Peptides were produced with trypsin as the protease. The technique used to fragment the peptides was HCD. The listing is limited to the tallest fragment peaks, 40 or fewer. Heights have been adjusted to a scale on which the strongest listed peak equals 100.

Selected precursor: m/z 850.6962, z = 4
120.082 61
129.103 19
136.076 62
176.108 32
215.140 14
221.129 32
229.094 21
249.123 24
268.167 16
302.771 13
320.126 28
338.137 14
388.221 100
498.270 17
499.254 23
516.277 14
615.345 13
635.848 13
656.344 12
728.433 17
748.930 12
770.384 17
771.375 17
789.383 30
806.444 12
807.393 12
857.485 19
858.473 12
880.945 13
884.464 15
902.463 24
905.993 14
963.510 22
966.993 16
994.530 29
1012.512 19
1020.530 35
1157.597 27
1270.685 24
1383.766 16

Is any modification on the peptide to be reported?
None to report.

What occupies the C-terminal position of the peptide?
Lysine, i.e. K.

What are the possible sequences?
* FTGSELATLVNNLNDAQDIIIYHELVQPSGK: secure

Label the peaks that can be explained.
y4: 388.221
imm. Y: 136.076
imm. F: 120.082
y18^2: 1020.530
a2: 221.129
b8-18: 789.383
y9: 994.530
y10: 1157.597
b2: 249.123
y11: 1270.685
b9-18: 902.463
y5-17: 499.254
y17^2: 963.510
NN internal: 229.094
y8: 857.485
y1-18: 129.103
y5-18: 498.270
y7: 728.433
y12: 1383.766
y16^2: 905.993
y5: 516.277
TL internal: 215.140
y11^2: 635.848
y6: 615.345
y13^2: 748.930
y14^2: 806.444
b8: 807.393

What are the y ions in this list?
y4, y5, y6, y7, y8, y9, y10, y11, y12, y13, y14, y16, y17 and y18.

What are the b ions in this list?
b2 and b8.

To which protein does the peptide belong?
Very low-density lipoprotein receptor (Vldlr, P98166, Rattus norvegicus), residues 673 to 703.